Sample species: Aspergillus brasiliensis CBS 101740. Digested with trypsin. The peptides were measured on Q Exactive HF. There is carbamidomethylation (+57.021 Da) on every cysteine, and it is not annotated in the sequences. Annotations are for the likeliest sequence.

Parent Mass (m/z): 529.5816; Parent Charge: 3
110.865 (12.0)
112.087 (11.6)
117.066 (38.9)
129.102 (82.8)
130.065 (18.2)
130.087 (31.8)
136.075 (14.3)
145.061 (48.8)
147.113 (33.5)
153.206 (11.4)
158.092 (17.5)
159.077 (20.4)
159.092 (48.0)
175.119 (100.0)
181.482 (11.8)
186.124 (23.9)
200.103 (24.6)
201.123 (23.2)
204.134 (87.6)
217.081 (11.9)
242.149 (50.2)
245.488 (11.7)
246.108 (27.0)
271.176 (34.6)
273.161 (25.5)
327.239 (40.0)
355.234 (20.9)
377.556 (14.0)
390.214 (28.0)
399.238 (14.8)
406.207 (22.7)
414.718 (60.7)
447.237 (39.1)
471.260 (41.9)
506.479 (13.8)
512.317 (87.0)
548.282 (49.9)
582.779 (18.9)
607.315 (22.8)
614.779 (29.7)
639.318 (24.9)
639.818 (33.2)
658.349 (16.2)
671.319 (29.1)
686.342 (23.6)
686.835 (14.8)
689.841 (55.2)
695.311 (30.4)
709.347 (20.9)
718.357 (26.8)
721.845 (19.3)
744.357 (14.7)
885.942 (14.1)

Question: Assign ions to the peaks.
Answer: 204.134 = y2; 129.102 = y1-H2O; 689.841 = y12-CH4SO++; 548.282 = y5; 145.061 = b2; 159.092 = immonium W; 447.237 = y4; 117.066 = a2; 147.113 = y1; 639.818 = y11-CH4SO++ isotope; 130.087 = y1-NH3; 695.311 = y6; 614.779 = y10++; 671.319 = y11++; 390.214 = y3; 246.108 = b3; 639.318 = y11-CH4SO++; 186.124 = y2-H2O; 721.845 = y12++; 582.779 = y10-CH4SO++; 399.238 = internal-LRE; 112.087 = immonium R-NH3

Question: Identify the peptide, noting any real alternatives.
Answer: SGTLREM[Oxidation]TM[Oxidation]TGWGK
How sure: 99%

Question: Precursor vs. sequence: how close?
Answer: m/z (calc) = 529.5816; error = +0.1 ppm.